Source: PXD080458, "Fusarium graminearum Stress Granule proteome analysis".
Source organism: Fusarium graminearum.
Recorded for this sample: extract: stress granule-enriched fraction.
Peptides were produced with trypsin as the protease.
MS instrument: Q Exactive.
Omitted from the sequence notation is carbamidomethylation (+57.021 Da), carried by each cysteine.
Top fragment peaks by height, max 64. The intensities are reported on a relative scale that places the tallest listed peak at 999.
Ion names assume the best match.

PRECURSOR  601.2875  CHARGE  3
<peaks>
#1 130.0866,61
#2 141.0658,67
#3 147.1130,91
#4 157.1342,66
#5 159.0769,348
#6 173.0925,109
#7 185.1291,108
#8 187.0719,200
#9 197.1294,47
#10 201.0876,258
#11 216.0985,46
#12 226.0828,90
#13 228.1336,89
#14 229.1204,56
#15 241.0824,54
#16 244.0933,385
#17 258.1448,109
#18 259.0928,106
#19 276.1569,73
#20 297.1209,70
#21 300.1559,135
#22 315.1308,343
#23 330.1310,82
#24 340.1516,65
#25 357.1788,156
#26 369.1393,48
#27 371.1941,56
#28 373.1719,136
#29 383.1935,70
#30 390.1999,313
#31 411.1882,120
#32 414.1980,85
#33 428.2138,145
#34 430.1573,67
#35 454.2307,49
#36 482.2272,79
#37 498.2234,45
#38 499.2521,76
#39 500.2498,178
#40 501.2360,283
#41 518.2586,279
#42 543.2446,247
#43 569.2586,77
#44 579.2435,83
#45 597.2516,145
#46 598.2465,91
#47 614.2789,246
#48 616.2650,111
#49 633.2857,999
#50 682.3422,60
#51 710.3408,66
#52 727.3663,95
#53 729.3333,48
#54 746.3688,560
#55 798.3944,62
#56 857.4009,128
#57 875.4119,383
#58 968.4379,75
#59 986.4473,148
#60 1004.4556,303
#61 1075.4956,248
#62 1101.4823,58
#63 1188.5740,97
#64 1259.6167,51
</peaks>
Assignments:
ion	m/z
y1 +K	147.1130
y2 +E	276.1569
y3 +N	390.1999
y4 +Q	518.2586
y5 +D	633.2857
y6 +L	746.3688
y7 +E	875.4119
y8 +E	1004.4556
y9 +A	1075.4956
y10 +L	1188.5740
y11 +A	1259.6167
b2 +DA	187.0719
b3 +L	300.1559
b4 +N	414.1980
b5 +E	543.2446
b6 +A	614.2789
b7 +L	727.3663
b8 +A	798.3944
y1-NH3	130.0866
y2-H2O	258.1448
y3-NH3	373.1719
y4-H2O	500.2498
y4-NH3	501.2360
y5-NH3	616.2650
y7-H2O	857.4009
y8-H2O	986.4473
b6-NH3	597.2516
b7-NH3	710.3408
a2	159.0769
internal AL-CO	157.1342
internal EA-CO	173.0925
internal AL	185.1291
internal EA	201.0876
internal NE-CO	216.0985
internal NE-H2O	226.0828
internal LN	228.1336
internal LD	229.1204
internal EE-H2O	241.0824
internal NE	244.0933
internal EE	259.0928
internal NEA-H2O	297.1209
internal NEA	315.1308
internal AEE	330.1310
internal LNE	357.1788
internal ALNE	428.2138
Plausible peptides:
* DALNEALAEELDQNEK	0.99
PTMs: none; Chemical formula: C74H120N20O32; Error: +1.6 ppm; Precursor neutral mass: 1800.841 Da; Order not shown by the fragments: D1-A2